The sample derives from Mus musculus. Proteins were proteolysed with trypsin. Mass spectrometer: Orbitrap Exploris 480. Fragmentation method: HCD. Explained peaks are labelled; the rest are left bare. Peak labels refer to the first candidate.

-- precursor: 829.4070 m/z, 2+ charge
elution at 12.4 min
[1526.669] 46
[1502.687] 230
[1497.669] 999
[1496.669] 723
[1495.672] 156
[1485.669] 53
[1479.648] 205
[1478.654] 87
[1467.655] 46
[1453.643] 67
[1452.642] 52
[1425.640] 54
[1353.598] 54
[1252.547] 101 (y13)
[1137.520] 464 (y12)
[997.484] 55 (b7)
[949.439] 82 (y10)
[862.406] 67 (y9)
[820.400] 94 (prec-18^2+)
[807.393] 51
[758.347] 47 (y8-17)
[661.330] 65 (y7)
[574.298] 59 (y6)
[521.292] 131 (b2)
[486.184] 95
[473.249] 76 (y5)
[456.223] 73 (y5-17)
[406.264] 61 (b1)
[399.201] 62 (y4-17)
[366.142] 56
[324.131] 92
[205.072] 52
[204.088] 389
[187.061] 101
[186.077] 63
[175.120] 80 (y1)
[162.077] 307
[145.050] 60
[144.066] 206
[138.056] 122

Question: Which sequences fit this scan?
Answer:
* (tmtpro)-TDSTSSNSTGPSGR	confident

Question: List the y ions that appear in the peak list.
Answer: y1, y5, y6, y7, y9, y10, y12 and y13.

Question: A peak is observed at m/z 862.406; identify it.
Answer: That peak, m/z 862.406, is y9: the last 9 residues (SNSTGPSGR), charge 1+.

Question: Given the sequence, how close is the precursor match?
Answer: Compared with the calculated m/z (829.4011), the error amounts to +7.2 ppm.

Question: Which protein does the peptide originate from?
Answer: G protein-regulated inducer of neurite outgrowth 1 (Gprin1, Q3UNH4), residues 343 to 356.